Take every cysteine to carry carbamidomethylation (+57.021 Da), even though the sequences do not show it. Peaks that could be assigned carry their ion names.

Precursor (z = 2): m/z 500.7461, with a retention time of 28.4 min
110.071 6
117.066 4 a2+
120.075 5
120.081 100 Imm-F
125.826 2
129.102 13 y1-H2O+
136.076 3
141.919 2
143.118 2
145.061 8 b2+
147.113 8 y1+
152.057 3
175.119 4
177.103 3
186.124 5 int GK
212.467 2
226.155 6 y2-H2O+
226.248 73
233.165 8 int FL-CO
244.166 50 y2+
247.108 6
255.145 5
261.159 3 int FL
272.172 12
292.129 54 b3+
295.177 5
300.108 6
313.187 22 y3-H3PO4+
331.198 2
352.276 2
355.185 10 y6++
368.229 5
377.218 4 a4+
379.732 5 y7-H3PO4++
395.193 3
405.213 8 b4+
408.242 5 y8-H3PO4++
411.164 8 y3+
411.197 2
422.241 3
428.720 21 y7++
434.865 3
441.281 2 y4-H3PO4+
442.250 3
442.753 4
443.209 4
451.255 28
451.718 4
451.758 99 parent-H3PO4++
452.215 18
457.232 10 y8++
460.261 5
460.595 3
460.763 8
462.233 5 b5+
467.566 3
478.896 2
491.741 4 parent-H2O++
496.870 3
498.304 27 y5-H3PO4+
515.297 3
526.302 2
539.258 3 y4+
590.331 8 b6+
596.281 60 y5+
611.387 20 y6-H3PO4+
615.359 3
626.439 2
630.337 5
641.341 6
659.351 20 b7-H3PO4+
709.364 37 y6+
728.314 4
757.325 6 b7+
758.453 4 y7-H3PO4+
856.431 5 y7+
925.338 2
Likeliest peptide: SGFLGKS[+79.9663]PK
Confidence: almost certain, 99%
Mods: phosphorylation on S7
Theoretical neutral mass: 999.4790 Da
Share of listed intensity explained: 71%
Cleavages seen: 8 of 8
Measured neutral mass: 999.478 Da
Order taken from the database: none

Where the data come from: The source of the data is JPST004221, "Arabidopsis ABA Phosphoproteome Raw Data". Species sampled: Arabidopsis thaliana. Phosphopeptides enriched by HAMMOC (hydroxy acid-modified metal oxide chromatography); label-free quantification by data-dependent acquisition on a Q Exactive. Experimental condition: strain: Col-0; genotype: wild type; material: shoot; treatment: abscisic acid (ABA); dose: 50 µM; time: 90 min; extract: phosphopeptide enrichment (HAMMOC). Digested with trypsin. Acquired on Q Exactive with HCD.